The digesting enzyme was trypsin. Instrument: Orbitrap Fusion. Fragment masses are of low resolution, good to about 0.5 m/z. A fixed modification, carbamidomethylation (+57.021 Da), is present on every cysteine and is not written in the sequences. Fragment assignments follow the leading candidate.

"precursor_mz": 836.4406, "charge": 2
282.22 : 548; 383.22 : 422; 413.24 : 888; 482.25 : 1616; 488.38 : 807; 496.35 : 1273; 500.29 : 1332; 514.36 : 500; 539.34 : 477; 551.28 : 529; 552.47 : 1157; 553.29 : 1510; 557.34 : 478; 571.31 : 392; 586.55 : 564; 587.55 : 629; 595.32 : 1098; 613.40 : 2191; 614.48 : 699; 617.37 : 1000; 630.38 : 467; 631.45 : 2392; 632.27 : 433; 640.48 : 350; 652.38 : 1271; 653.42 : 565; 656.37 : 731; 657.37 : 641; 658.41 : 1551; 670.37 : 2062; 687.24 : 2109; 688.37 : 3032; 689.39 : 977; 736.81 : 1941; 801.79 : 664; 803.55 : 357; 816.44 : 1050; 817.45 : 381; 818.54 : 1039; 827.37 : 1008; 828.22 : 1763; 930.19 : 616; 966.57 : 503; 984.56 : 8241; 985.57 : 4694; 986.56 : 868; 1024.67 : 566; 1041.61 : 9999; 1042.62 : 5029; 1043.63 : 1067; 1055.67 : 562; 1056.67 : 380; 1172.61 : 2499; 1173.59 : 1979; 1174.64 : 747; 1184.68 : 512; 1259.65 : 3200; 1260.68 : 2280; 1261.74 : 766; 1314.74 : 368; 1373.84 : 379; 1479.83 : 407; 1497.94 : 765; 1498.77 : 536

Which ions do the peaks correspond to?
{"488.38": "y4", "617.37": "y5", "816.44": "y7", "984.56": "y9", "1041.61": "y10", "1172.61": "y11", "1259.65": "y12", "630.38": "y12++", "413.24": "b4", "500.29": "b5", "631.45": "b6", "1055.67": "b11", "1184.68": "b12", "1497.94": "b15", "1024.67": "y10-NH3", "282.22": "b3-H2O", "482.25": "b5-H2O", "613.40": "b6-H2O", "1479.83": "b15-H2O", "670.37": "b7-H2O or y6-H2O", "688.37": "y6 or b7", "827.37": "parent-H2O++", "614.48": "b6-H2O isotope", "632.27": "b6 isotope", "817.45": "y7 isotope", "985.57": "y9 isotope", "1042.62": "y10 isotope", "1056.67": "b11 isotope", "1173.59": "y11 isotope", "1260.68": "y12 isotope", "1498.77": "b15 isotope"}

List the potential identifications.
VTVLSMGPAQAEEALR, 99%